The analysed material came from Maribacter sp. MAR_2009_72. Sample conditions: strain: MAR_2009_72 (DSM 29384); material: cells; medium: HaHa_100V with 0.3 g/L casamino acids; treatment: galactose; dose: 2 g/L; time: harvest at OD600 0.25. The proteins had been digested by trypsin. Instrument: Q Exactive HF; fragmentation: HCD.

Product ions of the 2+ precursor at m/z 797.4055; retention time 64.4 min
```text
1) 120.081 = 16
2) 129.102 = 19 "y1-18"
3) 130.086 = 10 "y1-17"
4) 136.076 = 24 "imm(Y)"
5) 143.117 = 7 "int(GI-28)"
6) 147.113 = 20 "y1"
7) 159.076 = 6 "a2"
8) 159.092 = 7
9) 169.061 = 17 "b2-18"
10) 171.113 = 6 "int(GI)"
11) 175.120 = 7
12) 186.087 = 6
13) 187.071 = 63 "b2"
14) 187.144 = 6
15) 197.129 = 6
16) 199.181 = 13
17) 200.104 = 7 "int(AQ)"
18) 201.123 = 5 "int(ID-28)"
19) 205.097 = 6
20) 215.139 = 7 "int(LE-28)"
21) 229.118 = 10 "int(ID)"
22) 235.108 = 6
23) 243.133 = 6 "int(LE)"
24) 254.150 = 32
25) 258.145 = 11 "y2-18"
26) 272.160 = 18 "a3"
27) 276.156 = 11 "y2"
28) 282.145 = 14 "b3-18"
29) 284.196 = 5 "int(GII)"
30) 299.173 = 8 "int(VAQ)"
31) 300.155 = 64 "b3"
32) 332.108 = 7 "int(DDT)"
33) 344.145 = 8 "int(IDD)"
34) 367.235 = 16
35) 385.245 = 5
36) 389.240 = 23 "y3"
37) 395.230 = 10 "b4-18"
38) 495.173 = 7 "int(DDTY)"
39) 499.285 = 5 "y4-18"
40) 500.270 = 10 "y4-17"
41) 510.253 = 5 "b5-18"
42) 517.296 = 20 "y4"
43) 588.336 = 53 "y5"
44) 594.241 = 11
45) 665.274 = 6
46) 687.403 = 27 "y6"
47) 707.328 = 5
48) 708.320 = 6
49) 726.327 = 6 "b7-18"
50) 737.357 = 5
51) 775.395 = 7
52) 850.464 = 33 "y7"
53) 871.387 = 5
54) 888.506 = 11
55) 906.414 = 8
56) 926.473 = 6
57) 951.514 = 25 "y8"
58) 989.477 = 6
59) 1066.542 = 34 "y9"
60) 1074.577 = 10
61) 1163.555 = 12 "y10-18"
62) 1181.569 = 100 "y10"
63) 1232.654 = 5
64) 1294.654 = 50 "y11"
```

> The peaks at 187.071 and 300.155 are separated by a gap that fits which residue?
Observed difference: 113.084. Matching residue: leucine or isoleucine (L/I). Residue mass: 113.084.

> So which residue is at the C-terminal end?
K, lysine.

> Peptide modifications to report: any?
No modifications to list.

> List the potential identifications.
EGIIDDTYVAQLEK, probability 0.99

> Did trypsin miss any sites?
Zero missed sites.